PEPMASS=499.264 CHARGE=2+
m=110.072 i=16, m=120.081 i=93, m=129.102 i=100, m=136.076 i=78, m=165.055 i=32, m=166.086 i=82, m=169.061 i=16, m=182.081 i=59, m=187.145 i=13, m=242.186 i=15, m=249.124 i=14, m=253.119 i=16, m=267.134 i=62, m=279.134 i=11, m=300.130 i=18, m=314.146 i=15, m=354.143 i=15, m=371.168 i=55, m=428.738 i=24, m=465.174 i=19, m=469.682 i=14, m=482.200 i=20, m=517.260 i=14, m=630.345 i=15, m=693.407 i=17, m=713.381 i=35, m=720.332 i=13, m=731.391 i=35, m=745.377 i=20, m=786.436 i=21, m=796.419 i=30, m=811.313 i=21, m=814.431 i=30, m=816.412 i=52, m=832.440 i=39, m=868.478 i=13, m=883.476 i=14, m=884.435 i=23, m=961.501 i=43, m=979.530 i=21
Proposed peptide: IKESTATTF (0.99)
PTMs: none
Chemical formula: C44H72N10O16
Calculated mass: 996.5128 Da
Intensity explained: 36%
Bond coverage: 5 of 8
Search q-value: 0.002
Source protein: Protein YIPF4 (YIPF4, Q9BSR8)
Residues whose order the peaks leave open: E3-A6
Peaks accounted for:
166.086: y1
267.134: y2
884.435: y8
242.186: b2
630.345: b6
731.391: b7
832.440: b8
249.124: y2-H2O
713.381: b7-H2O
814.431: b8-H2O
120.081: Imm-F

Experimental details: The sample analysed here came from Homo sapiens. The sample: material: primary tumor tissue (colon); clinical group: colorectal adenocarcinoma; extract: HLA class I peptides (W6/32 immunoprecipitation). Digestion: none; peptides measured without protease treatment. Instrument of acquisition: Orbitrap Ascend.